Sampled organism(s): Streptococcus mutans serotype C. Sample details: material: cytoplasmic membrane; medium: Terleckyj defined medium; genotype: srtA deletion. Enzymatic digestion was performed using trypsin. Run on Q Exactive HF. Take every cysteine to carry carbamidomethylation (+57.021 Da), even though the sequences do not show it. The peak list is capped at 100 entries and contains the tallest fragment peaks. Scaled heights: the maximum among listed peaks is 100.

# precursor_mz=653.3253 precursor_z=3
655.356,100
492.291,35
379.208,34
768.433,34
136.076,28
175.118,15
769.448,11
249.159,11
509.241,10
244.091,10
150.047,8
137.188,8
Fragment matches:
175.12: y1 +R
379.21: y3 +FG
492.29: y4 +I
655.36: y5 +Y
768.43: y6 +L
244.09: DQ internal
136.08: imm(Y)
Suggested sequence: TGDQGLIFDNELYIFGR
Reliability: 90%
Modifications: none | Molecular formula: C89H132N22O28 | Monoisotopic mass: 1956.9581 Da | Precursor error: -2.1 ppm | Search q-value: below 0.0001 | Source protein: Peptide synthetase (SMU_1345c, Q8DTJ2) | Position in protein: 410-426 | Species: Streptococcus mutans | Residues the ladder does not order: T1-E11, F15-G16